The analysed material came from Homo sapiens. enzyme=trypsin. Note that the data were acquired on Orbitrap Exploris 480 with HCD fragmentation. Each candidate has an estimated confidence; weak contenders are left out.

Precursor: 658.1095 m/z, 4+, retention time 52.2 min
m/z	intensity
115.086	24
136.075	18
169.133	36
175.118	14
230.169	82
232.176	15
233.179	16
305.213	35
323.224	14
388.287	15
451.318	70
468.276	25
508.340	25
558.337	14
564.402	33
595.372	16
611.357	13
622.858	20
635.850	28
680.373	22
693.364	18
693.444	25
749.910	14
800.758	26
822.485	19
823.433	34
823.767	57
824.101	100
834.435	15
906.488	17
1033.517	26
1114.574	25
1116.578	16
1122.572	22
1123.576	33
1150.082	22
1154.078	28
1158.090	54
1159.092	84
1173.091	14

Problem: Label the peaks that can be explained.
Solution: y1+ = 451.318 | y2+ = 564.402 | y3+ = 693.444 | y4+ = 822.485 | y7++ = 635.850 | y8++ = 693.364 | b1+ = 468.276 | b4++ = 558.337 | b5++ = 622.858 | b6++ = 680.373 | b11++ = 1033.517 | b7-NH3++ = 749.910 | imm Y = 136.075 | cleaved tag = 305.213

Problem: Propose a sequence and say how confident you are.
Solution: [+304.2071]-YSQK[+304.2071]EDRYEEEIK[+304.2071], firm, 99%

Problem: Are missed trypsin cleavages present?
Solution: 2 in total, after K4 and R7.

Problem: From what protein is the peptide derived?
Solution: Tropomyosin alpha-1 chain (TPM1, P09493), residues 214 to 226.

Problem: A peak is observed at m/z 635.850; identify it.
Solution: At m/z 635.850 the ion is y7++, which denotes the last 7 residues (RYEEEIK), charge 2+.

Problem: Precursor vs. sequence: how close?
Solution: The error is -4.9 ppm relative to the theoretical m/z of 658.1127.